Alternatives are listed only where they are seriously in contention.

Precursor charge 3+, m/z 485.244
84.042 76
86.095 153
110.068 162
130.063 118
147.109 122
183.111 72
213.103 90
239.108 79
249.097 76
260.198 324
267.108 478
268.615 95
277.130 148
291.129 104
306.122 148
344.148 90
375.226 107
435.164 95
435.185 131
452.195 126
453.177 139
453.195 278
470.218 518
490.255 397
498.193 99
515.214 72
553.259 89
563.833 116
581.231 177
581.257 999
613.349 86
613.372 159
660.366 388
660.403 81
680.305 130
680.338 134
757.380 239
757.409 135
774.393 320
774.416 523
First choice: HEWQVNGLDDIK
Confidence in the match: 0.99
Alternative assignments: nothing close
Modified residues: none; Elemental formula: C64H96N18O21; Matched intensity: 57%; Cleavages seen: 8 of 11; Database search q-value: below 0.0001; Order not shown by the fragments: H1-E2, G7-L8, I11-K12
Annotation: 260.198 = y2, 375.226 = y3, 490.255 = y4, 660.366 = y6, 774.393 = y7, 267.108 = b2, 453.195 = b3, 581.257 = b4, 291.129 = b4(2+), 680.305 = b5, 757.380 = y7-NH3, 249.097 = b2-H2O, 435.185 = b3-H2O, 553.259 = a4, 344.148 = int LDD, 86.095 = L/I immonium, 110.068 = H immonium

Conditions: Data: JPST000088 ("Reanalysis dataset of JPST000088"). Origin (species): Homo sapiens. Raw data were re-searched with three search engines and a combined score under target-decoy FDR control. Runs are repeated analyses of the same fibroblast line, with no experimental groups. The peptides result from digestion with trypsin. The instrument used was TripleTOF 5600.